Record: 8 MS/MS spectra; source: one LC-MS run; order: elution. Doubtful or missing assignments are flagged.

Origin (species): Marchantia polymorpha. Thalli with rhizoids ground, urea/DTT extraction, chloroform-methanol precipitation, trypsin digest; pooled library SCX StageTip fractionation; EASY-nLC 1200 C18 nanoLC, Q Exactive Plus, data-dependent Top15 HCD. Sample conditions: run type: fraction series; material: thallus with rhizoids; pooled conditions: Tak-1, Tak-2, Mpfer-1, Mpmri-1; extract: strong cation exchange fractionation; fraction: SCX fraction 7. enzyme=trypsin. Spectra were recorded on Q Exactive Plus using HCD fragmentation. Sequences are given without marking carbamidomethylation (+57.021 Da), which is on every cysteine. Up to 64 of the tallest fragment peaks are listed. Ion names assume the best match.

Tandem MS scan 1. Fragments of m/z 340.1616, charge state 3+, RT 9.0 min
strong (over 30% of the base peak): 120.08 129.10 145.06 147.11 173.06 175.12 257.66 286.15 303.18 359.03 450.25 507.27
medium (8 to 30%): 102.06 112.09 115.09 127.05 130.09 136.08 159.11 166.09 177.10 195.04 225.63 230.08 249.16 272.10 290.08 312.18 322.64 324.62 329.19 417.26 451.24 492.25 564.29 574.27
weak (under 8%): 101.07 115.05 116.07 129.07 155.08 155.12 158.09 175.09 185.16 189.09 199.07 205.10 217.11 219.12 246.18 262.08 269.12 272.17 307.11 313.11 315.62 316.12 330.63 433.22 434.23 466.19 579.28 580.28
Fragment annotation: 175.12 y1+, 417.26 y4+, 257.66 y5++, 290.08 b2+, 158.09 y1-NH3+, 262.08 a2+, 102.06 immonium E, 112.09 immonium R-NH3
Matches:
* CEVDPGGKR picked at isotope +1: 40%

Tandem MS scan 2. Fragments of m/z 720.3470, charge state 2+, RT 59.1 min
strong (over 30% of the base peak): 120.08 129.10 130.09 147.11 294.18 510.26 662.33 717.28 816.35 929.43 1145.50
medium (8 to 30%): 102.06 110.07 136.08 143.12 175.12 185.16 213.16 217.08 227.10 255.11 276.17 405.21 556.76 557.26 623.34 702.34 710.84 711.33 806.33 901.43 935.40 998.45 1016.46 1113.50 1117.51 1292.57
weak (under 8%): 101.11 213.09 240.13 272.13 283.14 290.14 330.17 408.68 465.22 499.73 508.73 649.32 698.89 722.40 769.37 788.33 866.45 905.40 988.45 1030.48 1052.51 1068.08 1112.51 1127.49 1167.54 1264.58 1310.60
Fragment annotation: 147.11 y1+, 294.18 y2+, 510.26 y4+, 623.34 y5+, 722.40 y6+, 1052.51 y9+, 1167.54 y10+, 662.33 y11++, 272.13 b2+, 717.28 b6+, 816.35 b7+, 408.68 b7++, 929.43 b8+, 465.22 b8++, 1016.46 b9+, 508.73 b9++, 1145.50 b10+, 1292.57 b11+, 129.10 y1-H2O+, 130.09 y1-NH3+, 276.17 y2-H2O+, 405.21 y3-H2O+, 255.11 b2-NH3+, 998.45 b9-H2O+, 499.73 b9-H2O++, 1127.49 b10-H2O+, 901.43 a8+, 1117.51 a10+, 1264.58 a11+, 710.84 precursor-H2O++, 711.33 precursor-NH3++, 185.16 int VL-CO, 213.16 int VL, 217.08 int SE, 330.17 int LSE, 101.11 immonium K, 102.06 immonium E, 120.08 immonium F
Matches:
* DRDSNEVLSEFK picked at isotope +1: 99%
Explained intensity: 81%
Order not fixed by the main ion series: S4-E6

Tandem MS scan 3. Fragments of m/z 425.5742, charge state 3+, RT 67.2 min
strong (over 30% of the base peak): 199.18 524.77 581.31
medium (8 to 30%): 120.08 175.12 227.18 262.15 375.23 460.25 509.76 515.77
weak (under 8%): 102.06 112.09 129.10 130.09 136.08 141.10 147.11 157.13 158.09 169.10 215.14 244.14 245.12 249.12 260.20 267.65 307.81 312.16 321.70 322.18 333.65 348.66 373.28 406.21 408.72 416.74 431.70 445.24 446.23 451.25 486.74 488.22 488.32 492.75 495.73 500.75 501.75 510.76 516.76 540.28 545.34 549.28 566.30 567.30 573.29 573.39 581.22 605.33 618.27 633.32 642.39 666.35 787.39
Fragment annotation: no assignments
Matches: no reliable match

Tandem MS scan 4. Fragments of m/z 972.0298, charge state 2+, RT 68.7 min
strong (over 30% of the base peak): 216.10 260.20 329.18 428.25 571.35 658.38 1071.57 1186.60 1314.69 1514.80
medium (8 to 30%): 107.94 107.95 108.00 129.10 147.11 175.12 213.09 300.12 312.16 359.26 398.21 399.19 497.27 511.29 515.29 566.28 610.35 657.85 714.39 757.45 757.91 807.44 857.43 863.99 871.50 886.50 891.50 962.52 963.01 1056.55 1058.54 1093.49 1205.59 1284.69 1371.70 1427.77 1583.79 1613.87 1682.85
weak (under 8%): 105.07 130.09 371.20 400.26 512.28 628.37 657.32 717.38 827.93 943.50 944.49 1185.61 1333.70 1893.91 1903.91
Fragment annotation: 147.11 y1+, 260.20 y2+, 359.26 y3+, 571.35 y5+, 658.38 y6+, 757.45 y7+, 886.50 y8+, 1071.57 y10+, 1186.60 y11+, 1314.69 y12+, 657.85 y12++, 1427.77 y13+, 714.39 y13++, 1514.80 y14+, 757.91 y14++, 1613.87 y15+, 807.44 y15++, 863.99 y16++, 216.10 b2+, 329.18 b3+, 428.25 b4+, 515.29 b5+, 628.37 b6+, 871.50 b8+, 1056.55 b10+, 1185.61 b11+, 1284.69 b12+, 1371.70 b13+, 1583.79 b15+, 1682.85 b16+, 129.10 y1-H2O+, 130.09 y1-NH3+, 312.16 b3-NH3+, 497.27 b5-H2O+, 610.35 b6-H2O+, 400.26 a4+, 962.52 precursor-H2O++, 963.01 precursor-NH3++, 213.09 int PD, 300.12 int SPD, 399.19 int VSPD
Matches:
* SQLVSIKDGQEVSPDVIK picked at isotope +1: 99%
Explained intensity: 80%
Order not fixed by the main ion series: S1-Q2, G9-Q10, P14-D15

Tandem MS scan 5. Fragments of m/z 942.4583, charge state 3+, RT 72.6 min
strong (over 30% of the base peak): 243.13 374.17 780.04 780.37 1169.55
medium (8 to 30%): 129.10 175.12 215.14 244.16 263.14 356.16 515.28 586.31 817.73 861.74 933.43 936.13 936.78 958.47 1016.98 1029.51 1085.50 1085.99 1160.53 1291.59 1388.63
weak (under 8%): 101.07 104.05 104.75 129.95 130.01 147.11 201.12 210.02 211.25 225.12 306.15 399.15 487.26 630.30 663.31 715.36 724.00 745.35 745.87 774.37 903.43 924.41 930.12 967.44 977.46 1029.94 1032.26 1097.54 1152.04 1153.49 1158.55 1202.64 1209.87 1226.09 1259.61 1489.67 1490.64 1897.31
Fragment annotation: 147.11 y1+, 244.16 y2+, 515.28 y5+, 586.31 y6+, 715.36 y7+, 958.47 y9+, 1029.51 y10+, 1158.55 y11+, 1259.61 y12+, 630.30 y12++, 1388.63 y13+, 1489.67 y14+, 745.35 y14++, 967.44 y18++, 1016.98 y19++, 1085.50 y20++, 1169.55 y22++, 1226.09 y23++, 817.73 y23+++, 1291.59 y24++, 243.13 b2+, 374.17 b3+, 487.26 b4+, 129.10 y1-H2O+, 1160.53 y22-H2O++, 225.12 b2-H2O+, 356.16 b3-H2O+, 774.37 b14-H2O++, 215.14 a2+, 936.13 precursor-H2O+++, 201.12 int VT, 306.15 int PAH, 104.05 immonium M
Matches:
* EIMLPAHVEESVTETEADKEAPSSPK picked at isotope +1: 99%
Explained intensity: 64%
Order not fixed by the main ion series: E1-I2, P5-A6, E9-V12, D18-K19, P22-S24

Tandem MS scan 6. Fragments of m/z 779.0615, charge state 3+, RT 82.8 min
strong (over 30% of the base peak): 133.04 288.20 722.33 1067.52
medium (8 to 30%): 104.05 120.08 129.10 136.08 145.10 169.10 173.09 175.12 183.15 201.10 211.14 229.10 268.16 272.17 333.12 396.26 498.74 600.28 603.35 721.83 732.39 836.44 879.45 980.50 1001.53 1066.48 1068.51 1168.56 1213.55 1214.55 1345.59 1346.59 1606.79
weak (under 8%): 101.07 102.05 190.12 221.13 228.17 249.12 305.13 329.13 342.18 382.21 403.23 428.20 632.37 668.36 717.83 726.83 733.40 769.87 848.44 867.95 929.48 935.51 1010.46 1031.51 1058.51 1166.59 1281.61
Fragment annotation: 175.12 y1+, 288.20 y2+, 403.23 y3+, 603.35 y5+, 732.39 y6+, 879.45 y7+, 980.50 y8+, 1166.59 y10+, 1281.61 y11+, 1606.79 y14+, 867.95 y15++, 1001.53 y18++, 173.09 b2+, 333.12 b3+, 600.28 b6+, 1168.56 b11+, 145.10 a2+, 305.13 a3+, 169.10 int PA, 221.13 int TF-CO, 228.17 int VK, 249.12 int TF, 268.16 int PAV, 329.13 int ACP, 396.26 int PAVK, 428.20 int CPAV, 102.05 immonium E, 120.08 immonium F, 133.04 immonium C(cam)
Matches:
* TACPAVKPEVDVSTFESLDIR picked at isotope +1: 99%
Explained intensity: 57%
Order not fixed by the main ion series: T1-A2, P4-V6, P8-V10, V12-S13, S17-L18

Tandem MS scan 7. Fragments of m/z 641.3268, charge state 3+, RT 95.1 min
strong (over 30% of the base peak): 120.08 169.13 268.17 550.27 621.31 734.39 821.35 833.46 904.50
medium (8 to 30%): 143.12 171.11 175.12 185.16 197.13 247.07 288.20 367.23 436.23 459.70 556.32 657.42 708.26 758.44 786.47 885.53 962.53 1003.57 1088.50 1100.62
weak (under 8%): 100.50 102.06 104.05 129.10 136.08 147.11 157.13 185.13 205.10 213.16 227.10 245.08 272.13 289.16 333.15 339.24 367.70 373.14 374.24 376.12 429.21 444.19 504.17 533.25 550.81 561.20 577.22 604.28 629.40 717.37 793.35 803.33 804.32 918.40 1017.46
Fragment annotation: 175.12 y1+, 289.16 y2+, 436.23 y3+, 550.27 y4+, 621.31 y5+, 734.39 y6+, 367.70 y6++, 833.46 y7+, 904.50 y8+, 1003.57 y9+, 1100.62 y10+, 550.81 y10++, 247.07 b2+, 376.12 b3+, 504.17 b4+, 561.20 b5+, 708.26 b6+, 821.35 b7+, 918.40 b8+, 1017.46 b9+, 272.13 y2-NH3+, 533.25 y4-NH3+, 604.28 y5-NH3+, 717.37 y6-NH3+, 803.33 b7-H2O+, 804.32 b7-NH3+, 143.12 int VA-CO, 157.13 int IA-CO, 169.13 int PV-CO, 171.11 int VA, 185.13 int IA, 185.16 int VI-CO, 197.13 int PV, 205.10 int GF, 213.16 int VI, 245.08 int DE, 268.17 int PVA, 333.15 int QGF, 367.23 int PVAV, 373.14 int DEQ, 102.06 immonium E, 104.05 immonium M, 120.08 immonium F
Matches:
* MDEQGFIPVAVIANFNR picked at isotope +1: 99%
Explained intensity: 82%
Order not fixed by the main ion series: M1-D2

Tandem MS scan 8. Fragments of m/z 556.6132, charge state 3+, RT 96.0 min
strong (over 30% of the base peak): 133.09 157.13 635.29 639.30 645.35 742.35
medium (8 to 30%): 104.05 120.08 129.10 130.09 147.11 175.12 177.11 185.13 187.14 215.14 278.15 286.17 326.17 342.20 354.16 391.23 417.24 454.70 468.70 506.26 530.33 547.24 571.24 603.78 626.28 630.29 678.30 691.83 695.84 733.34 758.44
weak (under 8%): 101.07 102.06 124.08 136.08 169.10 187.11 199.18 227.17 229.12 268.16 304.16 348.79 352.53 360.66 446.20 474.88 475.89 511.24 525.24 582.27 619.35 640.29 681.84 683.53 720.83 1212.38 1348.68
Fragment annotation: 147.11 y1+, 278.15 y2+, 391.23 y3+, 506.26 y4+, 619.35 y5+, 635.29 y11++, 691.83 y12++, 742.35 y13++, 185.13 b2+, 286.17 b3+, 129.10 y1-H2O+, 130.09 y1-NH3+, 626.28 y11-H2O++, 733.34 y13-H2O++, 268.16 b3-H2O+, 157.13 a2+, 187.14 int IT-CO, 199.18 int LI-CO, 215.14 int IT, 227.17 int LI, 229.12 int ID, 342.20 int LID, 102.06 immonium E, 104.05 immonium M
Matches:
* AITLPGESELIDLMK plus a calcium ion in place of two protons (+37.947 Da), site not determined: 90%